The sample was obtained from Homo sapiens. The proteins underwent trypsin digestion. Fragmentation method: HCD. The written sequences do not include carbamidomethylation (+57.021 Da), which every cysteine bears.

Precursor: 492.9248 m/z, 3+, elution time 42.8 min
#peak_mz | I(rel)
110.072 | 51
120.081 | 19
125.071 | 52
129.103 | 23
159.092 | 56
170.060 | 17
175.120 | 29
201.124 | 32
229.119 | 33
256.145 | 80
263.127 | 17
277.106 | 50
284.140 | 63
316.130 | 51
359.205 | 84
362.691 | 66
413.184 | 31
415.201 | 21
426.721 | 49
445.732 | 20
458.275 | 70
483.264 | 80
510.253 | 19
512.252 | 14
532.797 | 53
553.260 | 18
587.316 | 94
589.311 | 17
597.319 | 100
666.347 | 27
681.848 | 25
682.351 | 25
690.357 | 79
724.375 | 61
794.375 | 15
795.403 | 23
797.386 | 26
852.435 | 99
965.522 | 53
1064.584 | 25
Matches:
* PWEVLGAHEVPSR 99%
Mass error: +0.3 ppm
Matched intensity: 83%
Backbone bonds with an ion: 11 of 12
Protein match: Isocitrate dehydrogenase [NAD] subunit gamma, mitochondrial (IDH3G, P51553)
Residues: 25-37
Residues whose order the peaks leave open: P11-S12
Identified fragments:
110.072,imm H
159.092,imm W
175.120,y1
201.124,internal EV-28
229.119,internal EV
256.145,a2
284.140,b2
316.130,internal WE
359.205,y3
362.691,y6^2+
413.184,b3
415.201,internal WEV
426.721,y8^2+
445.732,b8^2+
458.275,y4
483.264,y9^2+
510.253,b9^2+
512.252,b4
532.797,y10^2+
587.316,y5
597.319,y11^2+
681.848,y12-17^2+
682.351,b6
690.357,y12^2+
724.375,y6
852.435,y8
965.522,y9
1064.584,y10